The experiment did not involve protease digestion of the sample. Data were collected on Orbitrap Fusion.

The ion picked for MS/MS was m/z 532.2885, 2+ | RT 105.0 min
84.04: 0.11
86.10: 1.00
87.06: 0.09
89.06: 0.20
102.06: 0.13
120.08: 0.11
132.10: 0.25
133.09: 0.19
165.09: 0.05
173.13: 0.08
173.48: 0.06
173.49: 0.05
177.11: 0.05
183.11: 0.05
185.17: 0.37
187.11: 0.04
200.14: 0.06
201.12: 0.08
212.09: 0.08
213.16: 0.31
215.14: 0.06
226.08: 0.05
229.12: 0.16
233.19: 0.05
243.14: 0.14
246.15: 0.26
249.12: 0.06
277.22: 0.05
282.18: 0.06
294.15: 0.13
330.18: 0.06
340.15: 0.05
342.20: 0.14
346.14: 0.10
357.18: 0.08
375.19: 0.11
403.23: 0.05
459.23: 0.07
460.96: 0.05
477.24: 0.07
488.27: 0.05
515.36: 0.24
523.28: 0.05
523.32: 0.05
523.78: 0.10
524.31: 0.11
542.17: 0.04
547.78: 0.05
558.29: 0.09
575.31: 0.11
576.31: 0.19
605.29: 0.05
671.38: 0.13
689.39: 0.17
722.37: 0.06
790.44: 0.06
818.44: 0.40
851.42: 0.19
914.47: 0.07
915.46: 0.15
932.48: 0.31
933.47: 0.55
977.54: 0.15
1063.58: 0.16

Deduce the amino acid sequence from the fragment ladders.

A neutral mass of 1062.562 Da follows from the precursor at m/z 532.2885 with charge 2+.

y ions, from the C-terminus, starting at water plus a proton (19.018):
y1 132.10: +113.08 = L/I
y2 246.15: +114.05 = N
y3 375.19: +129.04 = E
y4 488.27: +113.08 = L/I
y5 575.31: +87.04 = S
y6 722.37: +147.06 = F
y7 851.42: +129.05 = E
Last y -> MH+ (whole peptide): 212.15 = possibly L/I + V

Starting from a proton (1.007), the b series reads from the N-terminus:
b2 213.16: +212.15 = possibly L/I + V
b3 342.20: +129.04 = E
b5 576.31: +234.11 = possibly A + Y, or F + S, or H + P
b6 689.39: +113.08 = L/I
b7 818.44: +129.05 = E
b8 932.48: +114.04 = N
Remainder from the last b ion to MH+ minus water: 113.08 = L/I

Together the steps give [212.15]EFSLENL, with each open stretch written as its mass. Read L as L or I.

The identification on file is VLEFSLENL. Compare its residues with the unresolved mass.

VL weighs 212.152, for the gap of 212.15.
The whole peptide comes to 1062.560 Da, against 1062.562 measured.

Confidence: 99%
Fragment annotation:
86.10,immonium L/I
818.44,b7
185.17,a2
932.48,b8
213.16,b2
246.15,y2
132.10,y1
851.42,y7
576.31,b5
689.39,b6
229.12,y2-NH3
915.46,b8-NH3
243.14,internal-LE
342.20,b3
671.38,b6-H2O
102.06,immonium E
120.08,immonium F
575.31,y5
84.04,immonium E-H2O
375.19,y3
523.78,precursor-NH3^2+
87.06,immonium N
558.29,b5-H2O
173.13,internal-SL-CO
201.12,internal-SL
357.18,y3-H2O
477.24,internal-LEFS
914.47,b8-H2O
722.37,y6
215.14,internal-LE-CO
790.44,a7
488.27,y4
183.11,internal-SL-H2O
523.28,precursor-H2O^2+